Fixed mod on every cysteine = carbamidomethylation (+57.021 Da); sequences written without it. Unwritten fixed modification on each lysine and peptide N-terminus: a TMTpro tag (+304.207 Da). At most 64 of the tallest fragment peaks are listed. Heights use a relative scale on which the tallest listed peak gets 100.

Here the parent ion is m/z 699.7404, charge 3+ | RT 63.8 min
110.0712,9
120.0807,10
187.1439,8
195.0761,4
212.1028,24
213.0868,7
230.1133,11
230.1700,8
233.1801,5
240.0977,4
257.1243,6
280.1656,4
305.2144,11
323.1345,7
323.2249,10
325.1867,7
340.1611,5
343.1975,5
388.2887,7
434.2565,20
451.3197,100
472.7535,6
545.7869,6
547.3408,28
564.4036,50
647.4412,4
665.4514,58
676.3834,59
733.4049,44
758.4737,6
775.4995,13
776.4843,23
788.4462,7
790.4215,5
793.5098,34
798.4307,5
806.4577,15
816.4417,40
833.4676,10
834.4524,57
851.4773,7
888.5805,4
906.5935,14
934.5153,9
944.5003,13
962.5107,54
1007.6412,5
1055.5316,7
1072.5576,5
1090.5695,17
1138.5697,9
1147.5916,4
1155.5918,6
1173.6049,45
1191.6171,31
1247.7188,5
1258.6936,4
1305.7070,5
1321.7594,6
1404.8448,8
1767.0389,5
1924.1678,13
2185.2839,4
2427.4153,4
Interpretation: ELEGTQQTLQTIK
Confidence: firm, 99%
Modified residues: only the fixed ones
Theoretical neutral mass: 2096.1974 Da
Mass error: +0.9 ppm
Bonds covered: 12 of 12
Protein: Golgin A3 (Golga3, D3ZLD5)
Location: 1313-1325
Observed mass: 2096.199 Da
Matched peaks:
- internal TQ-H2O, 212.1028
- internal TQ, 230.1133
- internal QQ, 257.1243
- intact tag, 305.2144
- internal QTL-H2O, 325.1867
- internal QTL, 343.1975
- b1, 434.2565
- y1, 451.3197
- b2, 547.3408
- y2, 564.4036
- y3-H2O, 647.4412
- y3, 665.4514
- b3, 676.3834
- b4, 733.4049
- y4-H2O, 775.4995
- y4-NH3, 776.4843
- y4, 793.5098
- a5, 806.4577
- b5-H2O, 816.4417
- b5, 834.4524
- y5-H2O, 888.5805
- y5, 906.5935
- a6, 934.5153
- b6-H2O, 944.5003
- b6, 962.5107
- y6, 1007.6412
- b7-H2O, 1072.5576
- b7, 1090.5695
- b8-H2O, 1173.6049
- b8, 1191.6171

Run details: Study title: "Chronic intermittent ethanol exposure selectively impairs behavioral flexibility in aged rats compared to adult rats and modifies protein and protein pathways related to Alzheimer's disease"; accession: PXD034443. Species: Rattus norvegicus. Sample conditions: material: hippocampus; time: aged (70 weeks old at start); tmt mix: ethanol gavage and water gavage rats; fraction: 23. Proteins were subjected to digestion with trypsin. Run on Q Exactive HF.